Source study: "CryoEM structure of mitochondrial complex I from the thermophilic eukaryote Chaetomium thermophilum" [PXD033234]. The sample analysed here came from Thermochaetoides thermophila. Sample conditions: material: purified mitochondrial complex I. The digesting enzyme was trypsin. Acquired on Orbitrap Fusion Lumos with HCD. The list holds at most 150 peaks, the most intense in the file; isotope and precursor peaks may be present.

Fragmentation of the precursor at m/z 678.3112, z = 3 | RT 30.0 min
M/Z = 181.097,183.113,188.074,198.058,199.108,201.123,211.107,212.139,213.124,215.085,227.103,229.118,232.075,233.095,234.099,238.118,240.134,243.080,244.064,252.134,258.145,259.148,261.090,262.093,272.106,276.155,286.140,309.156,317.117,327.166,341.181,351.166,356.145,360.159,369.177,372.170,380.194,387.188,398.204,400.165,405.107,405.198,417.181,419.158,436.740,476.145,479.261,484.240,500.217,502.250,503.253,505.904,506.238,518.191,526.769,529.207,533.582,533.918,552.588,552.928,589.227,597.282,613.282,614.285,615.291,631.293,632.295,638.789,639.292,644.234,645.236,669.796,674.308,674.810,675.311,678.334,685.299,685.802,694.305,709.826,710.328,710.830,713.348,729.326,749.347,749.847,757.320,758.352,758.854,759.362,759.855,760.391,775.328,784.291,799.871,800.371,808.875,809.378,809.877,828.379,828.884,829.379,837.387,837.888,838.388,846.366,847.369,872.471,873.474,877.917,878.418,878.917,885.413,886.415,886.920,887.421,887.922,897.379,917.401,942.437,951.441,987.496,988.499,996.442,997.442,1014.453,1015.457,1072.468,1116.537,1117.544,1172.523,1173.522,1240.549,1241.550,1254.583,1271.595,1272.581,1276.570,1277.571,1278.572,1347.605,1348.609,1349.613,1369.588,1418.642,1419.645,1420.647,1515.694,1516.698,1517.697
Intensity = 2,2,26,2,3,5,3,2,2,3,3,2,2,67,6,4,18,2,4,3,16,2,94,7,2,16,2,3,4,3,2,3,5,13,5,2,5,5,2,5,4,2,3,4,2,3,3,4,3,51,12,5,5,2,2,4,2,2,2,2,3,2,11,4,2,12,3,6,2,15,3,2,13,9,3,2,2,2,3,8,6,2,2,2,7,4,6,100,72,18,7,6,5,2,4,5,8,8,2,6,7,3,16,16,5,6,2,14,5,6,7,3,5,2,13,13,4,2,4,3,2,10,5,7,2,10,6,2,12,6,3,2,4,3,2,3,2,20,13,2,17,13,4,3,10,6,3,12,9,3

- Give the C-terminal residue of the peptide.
  The residue is lysine (K).

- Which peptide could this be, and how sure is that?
  MEVGTPAAC(cam)EDIKEPEEK
Estimated confidence: 99%

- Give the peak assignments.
  internal TP-H2O = 181.097; internal TP = 199.108; internal EV-CO = 201.123; internal EV-H2O = 211.107; internal EP = 227.103; internal EV = 229.118; internal AC(cam) = 232.075; a2 = 233.095; a2 M+1 = 234.099; internal PAA = 240.134; b2-H2O = 243.080; y2-H2O = 258.145; y2-H2O M+1 = 259.148; b2 = 261.090; b2 M+1 = 262.093; y2 = 276.155; internal EVG = 286.140; internal GTPA = 327.166; internal TPAA = 341.181; internal EPE = 356.145; b3 = 360.159; y6++ = 380.194; y3-H2O = 387.188; internal PAAC(cam) = 400.165; internal C(cam)ED = 405.107; y3 = 405.198; b4 = 417.181; y7++ = 436.740; internal AC(cam)ED = 476.145; y4-H2O = 484.240; b5-H2O = 500.217; y4 = 502.250; y4 M+1 = 503.253; internal C(cam)EDI = 518.191; internal PAAC(cam)E = 529.207; y5-H2O = 613.282; y5-H2O M+1 = 614.285; y5-H2O M+2 = 615.291; y5 = 631.293; y5 M+1 = 632.295; y10++ = 638.789; y10++ M+1 = 639.292; internal PAAC(cam)ED = 644.234; internal PAAC(cam)ED M+1 = 645.236; y11++ = 674.308; y11++ M+1 = 674.810; y11++ M+2 = 675.311; y12++ = 709.826; y12++ M+1 = 710.328; y12++ M+2 = 710.830; y13-H2O++ = 749.347; y13-H2O++ M+1 = 749.847; y13++ = 758.352; y13++ M+1 = 758.854; y13++ M+2 = 759.362; y14-H2O++ = 799.871; y14-H2O++ M+1 = 800.371; y14++ = 808.875; y14++ M+1 = 809.378; y14++ M+2 = 809.877; y15-H2O++ = 828.379; y15-H2O++ M+1 = 828.884; y15-H2O++ M+2 = 829.379; y15++ = 837.387; y15++ M+1 = 837.888; y15++ M+2 = 838.388; y7 = 872.471; y7 M+1 = 873.474; y16-H2O++ = 877.917; y16-H2O++ M+1 = 878.418; y16-H2O++ M+2 = 878.917; y16++ = 886.920; y16++ M+1 = 887.421; y16++ M+2 = 887.922; y17-H2O++ = 942.437; y17++ = 951.441; y8 = 987.496; y8 M+1 = 988.499; y9 = 1116.537; y9 M+1 = 1117.544; y10 = 1276.570; y10 M+1 = 1277.571; y10 M+2 = 1278.572; y11 = 1347.605; y11 M+1 = 1348.609; y11 M+2 = 1349.613; y12 = 1418.642; y12 M+1 = 1419.645; y12 M+2 = 1420.647; y13 = 1515.694; y13 M+1 = 1516.698; y13 M+2 = 1517.697

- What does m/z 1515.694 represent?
  The peak at m/z 1515.694 is assigned to y13, which represents the last 13 residues (PAACEDIKEPEEK), charge 1+.

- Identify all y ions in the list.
  y2, y3, y4, y5, y6, y7, y8, y9, y10, y11, y12, y13, y14, y15, y16 and y17.

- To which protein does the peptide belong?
  Glucosidase 2 subunit beta (CTHT_0046400, G0S9M2, Chaetomium thermophilum), residues 540 to 557.